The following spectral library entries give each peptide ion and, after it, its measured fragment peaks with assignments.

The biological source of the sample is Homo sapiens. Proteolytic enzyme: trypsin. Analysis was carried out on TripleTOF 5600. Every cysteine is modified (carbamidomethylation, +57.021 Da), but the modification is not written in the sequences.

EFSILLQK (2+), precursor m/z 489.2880
86.095 44 immonium L/I
86.103 25
120.081 58 immonium F
129.099 31
136.076 27
147.114 22 y1
173.131 39
201.126 50
227.176 22
231.115 67
233.164 31
249.127 57 a2
257.164 30 y2-H2O
258.142 39 y2-NH3
259.113 33 b2-H2O
275.171 47 y2
297.155 22
314.211 27 int. SIL
346.140 32 b3-H2O
388.256 61 y3
413.226 47
431.232 33
441.214 39
459.218 28 b4-H2O
474.275 25
480.282 28 p-H2O++
501.331 44 y4
501.351 100
545.339 33
554.342 26
611.335 36
611.868 47
614.429 44 y5
660.364 61
701.434 42
701.469 47 y6
701.487 61
717.416 60
754.378 36
882.455 22
Chance of being right: 99%

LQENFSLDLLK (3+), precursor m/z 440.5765
86.097 100 immonium L/I
102.056 27 immonium E
120.081 27 immonium F
147.115 22 y1
199.179 22
214.634 82
218.147 33
227.175 33
240.100 34
242.146 55 b2
260.205 22
316.146 27
342.206 49 int. LDL
373.283 27 y3
397.206 60
411.219 33
429.225 33
429.255 50
485.238 88 b4
488.284 27
488.312 66 y4
521.306 33
542.286 83
542.781 22
550.792 71
564.325 23
573.368 44
601.386 88 y5
606.322 29
606.800 33
615.289 33 b5-NH3
615.823 29
616.351 34
632.303 27 b5
639.246 22
668.375 56
688.394 38
688.442 55
710.405 27
972.515 22
Chance of being right: 99%